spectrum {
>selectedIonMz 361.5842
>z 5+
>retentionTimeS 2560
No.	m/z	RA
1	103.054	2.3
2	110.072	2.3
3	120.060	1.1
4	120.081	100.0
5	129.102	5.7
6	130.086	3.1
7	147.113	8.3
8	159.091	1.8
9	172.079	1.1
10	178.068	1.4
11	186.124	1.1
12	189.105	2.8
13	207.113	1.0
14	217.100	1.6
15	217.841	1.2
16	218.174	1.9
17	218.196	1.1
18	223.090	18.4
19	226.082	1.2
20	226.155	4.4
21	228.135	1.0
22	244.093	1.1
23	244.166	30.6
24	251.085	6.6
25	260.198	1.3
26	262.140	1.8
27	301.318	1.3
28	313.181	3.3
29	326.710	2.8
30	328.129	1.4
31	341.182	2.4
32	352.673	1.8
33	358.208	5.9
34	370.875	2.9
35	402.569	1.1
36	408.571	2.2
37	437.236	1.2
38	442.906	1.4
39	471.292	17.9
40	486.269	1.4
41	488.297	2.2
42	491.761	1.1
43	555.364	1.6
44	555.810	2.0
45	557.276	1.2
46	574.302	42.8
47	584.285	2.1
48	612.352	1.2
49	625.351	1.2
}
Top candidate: ENFSCLTRLDHNRAK
Match confidence: 0.99
Mods: none
Molecular formula: C75H122N26O24S
Protein: Malate dehydrogenase, cytoplasmic (Mdh1, P14152)
Position in protein: 150-164
Species: Mus musculus
Precursor neutral mass: 1802.885 Da
Order not shown by the fragments: E1-N2, F3-S4, T7-D10, N12-A14
Labelled peaks:
110.072: Imm-H
120.081: Imm-F
129.102: y1-H2O
130.086: y1-NH3
147.113: y1
189.105: int CL-CO
217.100: int CL
226.082: b2-H2O
244.093: b2
313.181: y5++
370.875: y9+++
408.571: y10+++
442.906: y11+++
486.269: int TRLD
488.297: y4
555.810: y9++
612.352: y10++
625.351: y5

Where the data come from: Taxon: Mus musculus. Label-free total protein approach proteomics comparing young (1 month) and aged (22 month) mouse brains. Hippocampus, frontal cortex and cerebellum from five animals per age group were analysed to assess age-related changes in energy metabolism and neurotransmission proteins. Conditions of this sample: strain: C57BL/10J; extract: SDS lysate, MED FASP LysC and trypsin digest. The peptides come from proteins digested with trypsin. MS instrument: Q Exactive HF | fragmentation: HCD.